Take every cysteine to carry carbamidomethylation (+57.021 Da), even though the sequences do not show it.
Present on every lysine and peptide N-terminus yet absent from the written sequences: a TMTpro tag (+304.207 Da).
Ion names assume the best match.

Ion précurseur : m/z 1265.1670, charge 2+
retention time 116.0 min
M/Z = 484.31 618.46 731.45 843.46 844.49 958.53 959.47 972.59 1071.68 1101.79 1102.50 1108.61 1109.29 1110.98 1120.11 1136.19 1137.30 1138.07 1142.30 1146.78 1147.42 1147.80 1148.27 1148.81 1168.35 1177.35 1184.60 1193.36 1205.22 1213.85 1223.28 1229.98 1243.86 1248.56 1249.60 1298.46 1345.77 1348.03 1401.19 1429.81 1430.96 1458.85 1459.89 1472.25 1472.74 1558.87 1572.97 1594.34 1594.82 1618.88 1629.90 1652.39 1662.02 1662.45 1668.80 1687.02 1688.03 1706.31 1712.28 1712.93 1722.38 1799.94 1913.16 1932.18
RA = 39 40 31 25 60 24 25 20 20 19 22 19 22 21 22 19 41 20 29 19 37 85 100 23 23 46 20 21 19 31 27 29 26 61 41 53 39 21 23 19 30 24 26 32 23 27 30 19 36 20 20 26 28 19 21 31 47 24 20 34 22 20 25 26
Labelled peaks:
484.31  y4+
618.46  b3+
731.45  b4+
843.46  y7+
844.49  b5+
958.53  y8+
972.59  b6+
1071.68  y9+
1101.79  b7+
1184.60  y10+
1345.77  b9+
1458.85  b10+
1459.89  b10+ isotope
1668.80  y14-NH3+ or b12-H2O+
1687.02  b12+
Interpretation: ALEILQEEDLIDEDDIPVR
Confidence: 99%
Modified residues: only the fixed ones
Precursor error: +0.5 ppm
Intensity explained: 23%
Measured neutral mass: 2528.319 Da

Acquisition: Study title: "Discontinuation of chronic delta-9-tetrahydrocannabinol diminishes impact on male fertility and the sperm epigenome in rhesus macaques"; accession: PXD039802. Organism(s): Macaca mulatta. Sample conditions: run type: fraction series; material: seminal fluid; mixed conditions: pre-THC, moderate THC, heavy THC and post-discontinuation samples plus pooled reference. Proteolytic enzyme: trypsin. Instrument: Orbitrap Fusion. Fragment m/z values are accurate only to about 0.5.